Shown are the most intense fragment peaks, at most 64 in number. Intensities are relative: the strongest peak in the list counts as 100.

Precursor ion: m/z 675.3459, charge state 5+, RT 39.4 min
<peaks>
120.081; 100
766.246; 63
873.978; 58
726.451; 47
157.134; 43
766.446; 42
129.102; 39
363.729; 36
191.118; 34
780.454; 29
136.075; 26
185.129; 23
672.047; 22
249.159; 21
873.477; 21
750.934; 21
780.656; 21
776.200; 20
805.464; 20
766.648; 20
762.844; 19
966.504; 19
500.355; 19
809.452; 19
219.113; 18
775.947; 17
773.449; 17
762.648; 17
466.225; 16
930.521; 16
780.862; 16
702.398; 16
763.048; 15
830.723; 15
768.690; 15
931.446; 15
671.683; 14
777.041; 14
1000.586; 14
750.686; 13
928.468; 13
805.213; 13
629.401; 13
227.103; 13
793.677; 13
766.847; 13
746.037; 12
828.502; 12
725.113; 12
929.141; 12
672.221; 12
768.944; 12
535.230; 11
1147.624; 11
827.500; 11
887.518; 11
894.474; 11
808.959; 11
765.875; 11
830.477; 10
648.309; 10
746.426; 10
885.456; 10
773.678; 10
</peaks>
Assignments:
535.230: y4
648.309: y5 +I
931.446: y7 +PW
466.225: y7²⁺
671.683: y17³⁺
885.456: y23³⁺
928.468: y24³⁺ +E
185.129: b2 +AL
157.134: a2
136.075: Y immonium
What it could be:
#1 ALEYLEIARDADPESQAAKKLEPWIDNMR | high
Mods: none; Intensity explained: 14%; Cleavages seen: 7 of 28; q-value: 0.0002; Protein match: Thioredoxin domain (Amuc_1841, B2UN47); Residues: 279-307; Neutral mass: 3371.693 Da; Stretches of unproven order: A1-L2, E3-L5, I7-D12, P13-E22, P23-W24, D26-R29

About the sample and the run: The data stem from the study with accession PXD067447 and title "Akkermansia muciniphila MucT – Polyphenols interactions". Origin (species): Akkermansia muciniphila ATCC BAA-835. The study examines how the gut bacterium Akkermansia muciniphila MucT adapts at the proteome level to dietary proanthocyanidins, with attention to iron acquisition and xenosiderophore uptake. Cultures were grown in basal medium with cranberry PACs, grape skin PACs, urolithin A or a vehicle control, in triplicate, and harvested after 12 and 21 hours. The digest was prepared with trypsin. MS2 spectra: HCD, acquired on Orbitrap Exploris 480.